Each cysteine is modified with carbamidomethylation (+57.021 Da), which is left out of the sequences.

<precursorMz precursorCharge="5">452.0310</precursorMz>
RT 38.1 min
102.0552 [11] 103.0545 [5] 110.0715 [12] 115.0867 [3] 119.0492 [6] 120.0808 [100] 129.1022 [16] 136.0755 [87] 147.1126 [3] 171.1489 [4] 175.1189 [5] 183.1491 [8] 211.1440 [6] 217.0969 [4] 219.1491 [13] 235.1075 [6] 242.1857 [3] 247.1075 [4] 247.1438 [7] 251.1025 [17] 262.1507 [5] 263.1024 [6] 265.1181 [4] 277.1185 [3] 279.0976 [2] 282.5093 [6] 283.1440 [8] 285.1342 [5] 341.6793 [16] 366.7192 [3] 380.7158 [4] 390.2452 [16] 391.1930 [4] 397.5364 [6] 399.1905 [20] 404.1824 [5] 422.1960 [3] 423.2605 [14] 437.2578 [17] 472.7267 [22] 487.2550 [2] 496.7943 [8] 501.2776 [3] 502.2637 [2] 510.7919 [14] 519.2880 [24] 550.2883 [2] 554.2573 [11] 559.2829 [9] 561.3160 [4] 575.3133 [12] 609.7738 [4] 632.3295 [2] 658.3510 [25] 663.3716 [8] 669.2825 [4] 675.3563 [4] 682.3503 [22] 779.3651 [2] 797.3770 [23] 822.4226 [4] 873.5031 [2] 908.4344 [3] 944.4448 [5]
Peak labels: y1 at 147.1126, y3 at 390.2452, y4 at 519.2880, y5 at 682.3503, y5^2 at 341.6793, y6 at 797.3770, y6^2 at 399.1905, y7 at 944.4448, y7^2 at 472.7267, y8^2 at 554.2573, b2 at 242.1857, b5 at 663.3716, b6^2 at 380.7158, b7 at 873.5031, b7^2 at 437.2578, b8^2 at 510.7919, b9^2 at 575.3133, b11^3 at 487.2550, y1-18 at 129.1022, y4-18 at 501.2776, y4-17 at 502.2637, y6-18 at 779.3651, y9-18^2 at 609.7738, PL-28 internal at 183.1491, PL internal at 211.1440, FD-28 internal at 235.1075, DY-28 internal at 251.1025, FD internal at 263.1024, FE internal at 277.1185, DY internal at 279.0976, HF internal at 285.1342, HFH internal at 422.1960, KHFH internal at 550.2883, immonium E at 102.0552, immonium H at 110.0715, immonium F at 120.0808, immonium Y at 136.0755
Assignment: LKHFHPLFEYFDYESRK
Chance of being right: 0.99
Theoretical neutral mass: 2255.1164 Da
Mass error: +1.0 ppm
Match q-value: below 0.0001
Protein: Vacuolar protein sorting-associated protein 35 (VPS35, Q96QK1)
Residues: 418-434
Taxon: Homo sapiens
Residues the ladder does not order: L1-K2, H3-H5, S15-R16

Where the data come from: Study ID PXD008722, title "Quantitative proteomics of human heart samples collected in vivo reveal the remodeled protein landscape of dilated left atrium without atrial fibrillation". Organism(s): Homo sapiens. Sample conditions: material: right atrium biopsy; clinical group: mitral valve regurgitation; fraction: 6. The proteins had been digested by trypsin. Data were collected with HCD fragmentation on Q Exactive.